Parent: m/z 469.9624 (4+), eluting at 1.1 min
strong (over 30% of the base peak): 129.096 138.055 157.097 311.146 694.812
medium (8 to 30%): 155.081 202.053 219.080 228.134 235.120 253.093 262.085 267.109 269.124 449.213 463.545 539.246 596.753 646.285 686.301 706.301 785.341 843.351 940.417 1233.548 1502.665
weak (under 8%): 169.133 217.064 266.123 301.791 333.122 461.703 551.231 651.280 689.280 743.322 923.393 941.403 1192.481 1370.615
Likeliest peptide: GVAM(ox)NPVDHPHGGGNHQH
P(correct): 0.99
Precursor error: +1.2 ppm; Share of listed intensity explained: 42%; Protein match: 60S ribosomal protein L2 (SMACR_08848, A0A8S8ZX45); Position in protein: 201-218; Protein's organism: Sordaria macrospora; Observed mass: 1875.820 Da; Cleavage: one end was not made by the enzyme
Ion assignments:
| m/z | ion |
|---|---|
| 706.301 | y7 |
| 843.351 | y8 |
| 940.417 | y9 |
| 539.246 | y10(2+) |
| 596.753 | y11(2+) |
| 646.285 | y12(2+) |
| 694.812 | y13(2+) |
| 463.545 | y13(3+) |
| 1502.665 | y14 |
| 157.097 | b2 |
| 228.134 | b3 |
| 266.123 | y2-18 |
| 267.109 | y2-17 |
| 689.280 | y7-17 |
| 923.393 | y9-17 |
| 1370.615 | y13-18 |
| 686.301 | y13-17(2+) |
| 743.322 | y14-17(2+) |
| 333.122 | int AM(ox)N |
| 449.213 | int PVDH |

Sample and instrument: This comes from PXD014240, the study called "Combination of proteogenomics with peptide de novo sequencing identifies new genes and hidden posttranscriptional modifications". The sample analysed here came from Sordaria macrospora. Sample details: strain: R19027 (wild type); genotype: wild type; genome: PRJNA391581; material: mycelium; time: 7 days; medium: BMM liquid medium; method: trypsin digestion, pH 8. The sample was digested using trypsin.